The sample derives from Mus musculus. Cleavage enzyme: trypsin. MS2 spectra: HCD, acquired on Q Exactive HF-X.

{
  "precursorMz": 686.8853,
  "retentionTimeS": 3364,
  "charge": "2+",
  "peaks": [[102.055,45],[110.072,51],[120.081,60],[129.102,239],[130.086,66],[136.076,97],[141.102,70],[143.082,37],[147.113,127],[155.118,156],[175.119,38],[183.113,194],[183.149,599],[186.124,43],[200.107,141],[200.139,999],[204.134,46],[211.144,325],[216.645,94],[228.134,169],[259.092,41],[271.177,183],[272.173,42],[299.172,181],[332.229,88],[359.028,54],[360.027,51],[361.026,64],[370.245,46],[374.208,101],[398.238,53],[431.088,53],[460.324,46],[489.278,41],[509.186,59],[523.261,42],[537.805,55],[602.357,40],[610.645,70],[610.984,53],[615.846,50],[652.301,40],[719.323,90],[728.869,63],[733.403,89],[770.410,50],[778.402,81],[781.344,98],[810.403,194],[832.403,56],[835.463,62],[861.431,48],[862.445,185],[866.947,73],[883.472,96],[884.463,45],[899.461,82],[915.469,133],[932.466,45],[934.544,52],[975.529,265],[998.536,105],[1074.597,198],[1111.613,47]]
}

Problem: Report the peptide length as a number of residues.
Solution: Peptide length = 13 residues.

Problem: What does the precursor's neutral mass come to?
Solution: A neutral mass of 1371.756 Da follows from (m/z − 1.00728) × 2.

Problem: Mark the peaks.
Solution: 102.055 (imm. E), 129.102 (y1-H2O), 130.086 (y1-NH3), 143.082 (b2), 147.113 (y1), 186.124 (y2-H2O), 204.134 (y2), 271.177 (a4), 299.172 (b4), 370.245 (a5), 398.238 (b5), 489.278 (y4), 537.805 (y9++), 602.357 (y5), 615.846 (y11++), 733.403 (y6), 862.445 (y7), 975.529 (y8), 1074.597 (y9)

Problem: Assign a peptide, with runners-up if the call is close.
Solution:
  AAGVVLEMIREGK | 0.99
Probably co-isolated: NLPIYSEEIVEM[Oxidation]YKGKK (3+, m/z 686.36): 228.134 (b2), 332.229 (y3), 460.324 (y4), 899.461 (y7), 998.536 (y8), 1111.613 (y9)